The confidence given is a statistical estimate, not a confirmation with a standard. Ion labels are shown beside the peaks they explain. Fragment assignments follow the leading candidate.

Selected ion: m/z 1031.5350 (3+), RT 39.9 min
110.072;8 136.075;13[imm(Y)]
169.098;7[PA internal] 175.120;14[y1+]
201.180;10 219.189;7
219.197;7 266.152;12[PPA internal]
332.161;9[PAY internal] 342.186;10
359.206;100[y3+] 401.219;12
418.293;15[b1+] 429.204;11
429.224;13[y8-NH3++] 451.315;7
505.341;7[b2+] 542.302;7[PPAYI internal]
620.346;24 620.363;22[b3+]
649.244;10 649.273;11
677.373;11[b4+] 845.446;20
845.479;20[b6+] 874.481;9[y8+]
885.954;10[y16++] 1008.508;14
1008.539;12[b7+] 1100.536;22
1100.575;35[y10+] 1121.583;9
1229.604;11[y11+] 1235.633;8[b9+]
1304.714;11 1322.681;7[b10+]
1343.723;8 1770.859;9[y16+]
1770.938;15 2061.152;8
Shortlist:
1. [iTRAQ8plex]-LSN[Deamidated]GPAYLNSPPAYIEPESVTLDPSR - 90%
Modifications: an iTRAQ 8-plex tag on the N-terminus and deamidation on N3
Explained intensity: 61%
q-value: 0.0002
Protein match: Delta-1-pyrroline-5-carboxylate synthase (Ahy_B04g072623, A0A444ZNE3)
Protein positions: 21-46
Species: Arachis hypogaea
Observed mass: 3091.583 Da
Residues whose order the peaks leave open: P5-A6, L8-N9, P11-I15, P17-E18, S19-D23, P24-S25

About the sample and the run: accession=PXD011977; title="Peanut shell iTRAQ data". The analysed material came from Arachis hypogaea. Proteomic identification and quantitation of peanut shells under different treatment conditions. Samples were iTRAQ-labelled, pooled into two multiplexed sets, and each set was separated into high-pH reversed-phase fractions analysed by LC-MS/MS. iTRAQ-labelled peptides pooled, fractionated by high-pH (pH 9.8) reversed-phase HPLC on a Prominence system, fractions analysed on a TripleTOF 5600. Sample details: run type: fraction series; material: shell; extract: high-pH reversed-phase peptide fraction; itraq channels: mixed treatment conditions. Proteolytic enzyme: trypsin. MS used: TripleTOF 5600.